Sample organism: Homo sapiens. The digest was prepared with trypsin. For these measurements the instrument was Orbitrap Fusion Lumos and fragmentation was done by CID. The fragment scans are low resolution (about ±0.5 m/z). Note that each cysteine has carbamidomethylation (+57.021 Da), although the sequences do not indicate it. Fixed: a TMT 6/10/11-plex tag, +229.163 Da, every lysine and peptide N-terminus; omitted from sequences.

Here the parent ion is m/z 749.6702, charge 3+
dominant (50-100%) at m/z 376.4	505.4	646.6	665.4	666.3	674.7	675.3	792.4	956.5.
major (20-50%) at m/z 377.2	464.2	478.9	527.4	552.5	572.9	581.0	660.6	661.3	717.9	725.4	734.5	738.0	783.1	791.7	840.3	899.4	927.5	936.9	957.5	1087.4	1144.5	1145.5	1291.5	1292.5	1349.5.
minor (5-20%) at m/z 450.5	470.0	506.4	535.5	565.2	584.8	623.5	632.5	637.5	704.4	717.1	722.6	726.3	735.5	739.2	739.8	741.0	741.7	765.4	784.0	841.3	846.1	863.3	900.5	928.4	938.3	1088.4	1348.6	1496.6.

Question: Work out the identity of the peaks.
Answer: y1 = 376.4 | y2 = 505.4 | y3 = 665.4 | y5²⁺ = 450.5 | y6 = 956.5 | y6²⁺ = 478.9 | y7²⁺ = 552.5 | y8²⁺ = 581.0 | y9²⁺ = 660.6 | y10²⁺ = 704.4 | b2 = 464.2 | b4 = 725.4 | b6 = 927.5 | b7 = 1087.4 | b8 = 1144.5 | b8²⁺ = 572.9 | b9 = 1291.5 | b9²⁺ = 646.6 | b10 = 1348.6 | b10²⁺ = 674.7 | y4-H2O = 734.5 | b7-H2O²⁺ = 535.5 | b9-H2O²⁺ = 637.5 | b12-H2O²⁺ = 783.1 | y5 or a6 = 899.4 | y1+i = 377.2 | y2+i = 506.4 | b4+i = 726.3 | y4-H2O+i = 735.5 | b6+i = 928.4 | b7+i = 1088.4

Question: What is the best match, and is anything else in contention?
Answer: SFTCDSCGFGFSCEK (0.99)